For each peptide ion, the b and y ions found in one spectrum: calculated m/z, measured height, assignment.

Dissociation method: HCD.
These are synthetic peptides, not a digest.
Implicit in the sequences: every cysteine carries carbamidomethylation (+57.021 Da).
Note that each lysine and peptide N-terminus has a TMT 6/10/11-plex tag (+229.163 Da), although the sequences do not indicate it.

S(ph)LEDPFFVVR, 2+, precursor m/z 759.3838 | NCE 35
175.119 = 16 <y1>, 274.187 = 3 <y2>, 373.256 = 2 <y3>, 397.169 = 8 <b1>, 639.295 = 3 <b3>, 754.322 = 22 <b4>, 764.445 = 100 <y6>, 879.472 = 5 <y7>, 998.443 = 3 <b6>, 1121.599 = 6 <y9>
1145.512 = 2 <b7>

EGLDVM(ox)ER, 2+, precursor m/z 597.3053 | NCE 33
175.119 = 34 <y1>, 304.162 = 7 <y2>, 359.213 = 14 <b1>, 416.234 = 4 <b2>, 529.318 = 9 <b3>, 550.265 = 31 <y4>, 644.345 = 100 <b4>, 743.414 = 27 <b5>, 835.398 = 7 <y7>, 890.449 = 7 <b6>
1019.492 = 5 <b7>

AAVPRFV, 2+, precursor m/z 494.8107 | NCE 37
118.086 = 5 <y1>, 265.155 = 17 <y2>, 301.207 = 15 <b1>, 362.737 = 59 <b5(2+)>, 372.244 = 55 <b2>, 421.256 = 1 <y3>, 436.271 = 5 <b6(2+)>, 471.313 = 100 <b3>, 518.309 = 16 <y4>, 568.366 = 1 <b4>
617.377 = 4 <y5>, 688.414 = 12 <y6>

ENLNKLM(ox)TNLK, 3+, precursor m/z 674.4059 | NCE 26
376.276 = 50 <y1>, 529.324 = 100 <b5(2+)>, 585.866 = 100 <b6(2+)>, 603.403 = 50 <y3>, 659.384 = 100 <b7(2+)>, 704.450 = 100 <y4>, 709.908 = 50 <b8(2+)>, 766.929 = 50 <b9(2+)>, 823.471 = 100 <b10(2+)>, 832.003 = 100 <y10(2+)>

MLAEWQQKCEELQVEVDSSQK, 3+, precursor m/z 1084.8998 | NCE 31
361.211 = 20 <b1>, 376.276 = 40 <y1>, 474.295 = 20 <b2>, 674.374 = 40 <b4>, 678.398 = 100 <y4>, 737.418 = 20 <b8(2+)>, 793.425 = 40 <y5>, 881.955 = 20 <b10(2+)>, 892.494 = 40 <y6>, 946.476 = 60 <b11(2+)>
988.512 = 20 <b6>, 1003.018 = 60 <b12(2+)>, 1021.536 = 80 <y7>, 1067.047 = 80 <b13(2+)>, 1116.571 = 60 <b7>, 1120.605 = 40 <y8>, 1181.103 = 20 <b15(2+)>, 1248.663 = 40 <y9>, 1288.151 = 40 <b17(2+)>, 1290.162 = 20 <y17(2+)>
1361.747 = 20 <y10>

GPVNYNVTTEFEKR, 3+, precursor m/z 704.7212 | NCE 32
175.119 = 43 <y1>, 266.692 = 98 <y2(2+)>, 287.192 = 48 <b1>, 331.213 = 3 <y3(2+)>, 384.244 = 2 <b2>, 404.748 = 81 <y4(2+)>, 469.269 = 8 <y5(2+)>, 483.313 = 39 <b3>, 519.793 = 16 <y6(2+)>, 532.377 = 13 <y2>
570.317 = 28 <y7(2+)>, 597.356 = 100 <b4>, 619.851 = 17 <y8(2+)>, 661.419 = 6 <y3>, 676.872 = 17 <y9(2+)>, 758.404 = 19 <y10(2+)>, 760.419 = 45 <b5>, 808.488 = 19 <y4>, 815.425 = 30 <y11(2+)>, 864.960 = 6 <y12(2+)>
874.462 = 84 <b6>, 913.486 = 67 <y13(2+)>, 937.530 = 16 <y5>, 969.522 = 79 <b13(2+)>, 973.530 = 30 <b7>, 1038.578 = 28 <y6>, 1074.578 = 10 <b8>, 1139.626 = 50 <y7>, 1238.694 = 14 <y8>, 1304.668 = 17 <b10>
1352.737 = 10 <y9>, 1515.800 = 6 <y10>, 1580.779 = 17 <b12>, 1629.843 = 8 <y11>

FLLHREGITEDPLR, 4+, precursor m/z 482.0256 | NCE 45
175.119 = 63 <y1>, 193.132 = 12 <y3(2+)>, 288.203 = 22 <y2>, 299.527 = 2 <b5(3+)>, 342.541 = 2 <b6(3+)>, 361.548 = 4 <b7(3+)>, 370.736 = 3 <b4(2+)>, 377.239 = 47 <b1>, 385.256 = 100 <y3>, 448.787 = 10 <b5(2+)>
490.323 = 42 <b2>, 500.283 = 6 <y4>, 513.308 = 11 <b6(2+)>, 541.819 = 29 <b7(2+)>, 593.315 = 3 <y10(2+)>, 598.361 = 3 <b8(2+)>, 603.407 = 28 <b3>, 629.325 = 4 <y5>, 730.373 = 2 <y6>, 740.466 = 6 <b4>
1082.631 = 1 <b7>

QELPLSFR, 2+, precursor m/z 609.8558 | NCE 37
175.119 = 65 <y1>, 322.187 = 9 <y2>, 358.229 = 30 <b1>, 409.219 = 7 <y3>, 487.271 = 81 <b2>, 522.303 = 3 <y4>, 600.355 = 100 <b3>, 619.356 = 35 <y5>, 697.408 = 12 <b4>, 732.440 = 35 <y6>
810.492 = 24 <b5>, 861.483 = 22 <y7>, 897.524 = 17 <b6>

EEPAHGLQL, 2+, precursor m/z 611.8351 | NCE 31
260.160 = 6 <y2>, 359.213 = 3 <b1>, 397.206 = 32 <b5(2+)>, 425.716 = 100 <b6(2+)>, 482.258 = 32 <b7(2+)>, 488.255 = 13 <b2>, 546.288 = 42 <b8(2+)>, 567.325 = 5 <y5>, 585.308 = 3 <b3>, 656.345 = 43 <b4>
735.415 = 3 <y7>, 793.404 = 19 <b5>, 850.426 = 12 <b6>, 963.510 = 10 <b7>

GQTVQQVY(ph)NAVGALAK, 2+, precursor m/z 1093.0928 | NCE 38
287.192 = 23 <b1>, 376.276 = 100 <y1>, 415.250 = 50 <b2>, 447.313 = 76 <y2>, 516.298 = 72 <b3>, 560.397 = 49 <y3>, 615.366 = 75 <b4>, 631.434 = 22 <y4>, 688.456 = 92 <y5>, 743.425 = 61 <b5>
787.524 = 31 <y6>, 858.561 = 20 <y7>, 871.484 = 63 <b6>, 970.552 = 40 <b7>, 972.604 = 18 <y8>, 1213.582 = 8 <b8>, 1215.634 = 14 <y9>, 1314.702 = 8 <y10>, 1327.625 = 12 <b9>, 1398.662 = 10 <b10>
1497.730 = 8 <b11>, 1554.751 = 7 <b12>, 1625.789 = 4 <b13>, 1669.888 = 2 <y13>, 1738.873 = 2 <b14>